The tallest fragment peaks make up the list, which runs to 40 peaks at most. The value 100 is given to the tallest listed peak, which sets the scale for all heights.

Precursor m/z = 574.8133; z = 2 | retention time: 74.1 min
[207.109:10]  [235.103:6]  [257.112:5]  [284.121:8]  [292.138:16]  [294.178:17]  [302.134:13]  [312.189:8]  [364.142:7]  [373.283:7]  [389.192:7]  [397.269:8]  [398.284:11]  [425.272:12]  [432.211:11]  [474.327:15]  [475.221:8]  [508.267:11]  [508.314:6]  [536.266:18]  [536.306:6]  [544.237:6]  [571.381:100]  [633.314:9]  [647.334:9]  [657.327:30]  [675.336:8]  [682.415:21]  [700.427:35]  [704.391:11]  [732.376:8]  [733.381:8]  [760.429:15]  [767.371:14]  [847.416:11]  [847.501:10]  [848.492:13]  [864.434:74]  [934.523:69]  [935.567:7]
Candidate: DVSFEPTLIK
Estimated probability: 99%
Alternatives: none
Mods: none | Formula: C53H85N11O17 | Error: -0.4 ppm | Share of listed intensity explained: 46% | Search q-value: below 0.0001 | Species: Schizosaccharomyces pombe | Measured neutral mass: 1147.612 Da | Order taken from the database: D1-V2, L8-K10
What each peak is: 373.283 y3, 474.327 y4, 571.381 y5, 700.427 y6, 847.501 y7, 934.523 y8, 302.134 b3, 682.415 y6-H2O, 284.121 b3-H2O, 312.189 internal PTL, 425.272 internal PTLI, 475.221 internal FEPT

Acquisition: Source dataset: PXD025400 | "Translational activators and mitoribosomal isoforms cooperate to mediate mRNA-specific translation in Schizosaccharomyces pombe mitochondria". Sample organism: Schizosaccharomyces pombe 927. Conditions of this sample: material: mitochondria; extract: anti-cMyc immunoprecipitate. Enzyme: trypsin. Instrument of acquisition: timsTOF Pro.